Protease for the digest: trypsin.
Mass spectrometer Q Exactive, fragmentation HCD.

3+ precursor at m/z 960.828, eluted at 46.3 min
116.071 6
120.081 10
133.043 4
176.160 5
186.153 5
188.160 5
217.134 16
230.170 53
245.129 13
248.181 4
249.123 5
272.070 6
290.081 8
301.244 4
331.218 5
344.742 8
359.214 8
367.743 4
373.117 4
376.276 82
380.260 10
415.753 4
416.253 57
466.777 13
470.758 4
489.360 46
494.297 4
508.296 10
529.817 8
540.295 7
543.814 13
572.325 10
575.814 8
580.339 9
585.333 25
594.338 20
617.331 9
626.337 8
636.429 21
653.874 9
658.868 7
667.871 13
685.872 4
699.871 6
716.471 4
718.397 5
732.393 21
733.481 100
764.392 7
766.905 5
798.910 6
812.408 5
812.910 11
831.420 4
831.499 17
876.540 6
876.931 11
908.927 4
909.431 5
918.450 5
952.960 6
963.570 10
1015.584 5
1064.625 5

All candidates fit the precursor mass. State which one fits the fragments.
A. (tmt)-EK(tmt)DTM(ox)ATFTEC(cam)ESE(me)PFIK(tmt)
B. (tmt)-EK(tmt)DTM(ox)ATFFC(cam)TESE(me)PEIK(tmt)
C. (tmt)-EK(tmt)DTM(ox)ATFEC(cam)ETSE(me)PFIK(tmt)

(tmt)-EK(tmt)DTM(ox)ATFEC(cam)ETSE(me)PFIK(tmt) (C). Matches among the b and y ions: 15 for A, 11 for B and 18 for C.

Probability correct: 90%
Assigned peaks: 120.081 [Imm-F], 133.043 [Imm-C(cam)], 217.134 [internal PF-CO], 230.170 [intact tag], 245.129 [internal PF], 249.123 [internal TF], 272.070 [internal EC(cam)-H2O], 290.081 [internal EC(cam)], 331.218 [a(1)], 359.214 [b(1)], 376.276 [y(1)], 416.253 [b(3)^2+], 466.777 [b(4)^2+], 489.360 [y(2)], 540.295 [b(5)^2+], 575.814 [b(6)^2+], 617.331 [b(7)-H2O^2+], 626.337 [b(7)^2+], 636.429 [y(3)], 699.871 [b(8)^2+], 716.471 [b(2)], 733.481 [y(4)], 764.392 [b(9)^2+], 831.499 [b(3)], 876.540 [y(5)], 908.927 [b(11)^2+], 909.431 [b(11)^2+ iso1], 963.570 [y(6)], 1015.584 [b(5)-CH4SO], 1064.625 [y(7)]